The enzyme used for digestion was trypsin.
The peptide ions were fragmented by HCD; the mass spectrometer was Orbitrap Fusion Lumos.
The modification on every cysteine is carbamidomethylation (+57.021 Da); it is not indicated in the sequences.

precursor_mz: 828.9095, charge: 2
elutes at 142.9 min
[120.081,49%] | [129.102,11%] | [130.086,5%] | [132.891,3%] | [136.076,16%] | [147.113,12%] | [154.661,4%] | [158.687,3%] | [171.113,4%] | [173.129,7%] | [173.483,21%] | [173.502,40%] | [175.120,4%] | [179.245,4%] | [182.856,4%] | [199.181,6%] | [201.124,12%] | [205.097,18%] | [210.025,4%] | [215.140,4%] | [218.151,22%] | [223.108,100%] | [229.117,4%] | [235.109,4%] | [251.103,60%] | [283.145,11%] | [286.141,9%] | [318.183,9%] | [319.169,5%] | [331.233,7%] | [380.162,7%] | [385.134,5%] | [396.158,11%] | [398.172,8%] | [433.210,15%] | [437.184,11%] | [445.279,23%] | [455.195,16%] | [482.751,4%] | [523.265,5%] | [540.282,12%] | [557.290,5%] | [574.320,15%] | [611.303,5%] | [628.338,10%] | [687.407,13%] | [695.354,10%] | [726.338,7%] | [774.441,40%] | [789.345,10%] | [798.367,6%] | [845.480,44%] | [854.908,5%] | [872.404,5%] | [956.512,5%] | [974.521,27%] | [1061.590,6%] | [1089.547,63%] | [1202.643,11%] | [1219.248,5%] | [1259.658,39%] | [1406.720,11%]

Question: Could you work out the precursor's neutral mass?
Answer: Subtract 1.00728 from the m/z and multiply the result by 2: 1655.804 Da.

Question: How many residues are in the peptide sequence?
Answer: The peptide has 15 residues.

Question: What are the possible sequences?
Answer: SYFGLDEASLENIAK [almost certain]

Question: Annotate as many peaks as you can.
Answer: 223.108 a2, 1089.547 y10, 251.103 b2, 120.081 F immonium, 845.480 y8, 774.441 y7, 1259.658 y12, 974.521 y9, 445.279 y4, 218.151 y2, 205.097 int(FG), 136.076 Y immonium, 455.195 b4, 433.210 int(FGLD), 574.320 y5, 687.407 y6, 201.124 y2-NH3, 147.113 y1, 1406.720 y13, 1202.643 y11, 437.184 b4-H2O, 129.102 y1-H2O, 695.354 y13-NH3++, 286.141 int(GLD), 318.183 int(FGL), 398.172 b3, 331.233 y3, 380.162 b3-H2O, 130.086 y1-NH3, 557.290 y5-NH3, 956.512 y9-H2O, 229.117 int(LD), 171.113 int(GL)

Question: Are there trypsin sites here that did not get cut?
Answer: No missed cleavages.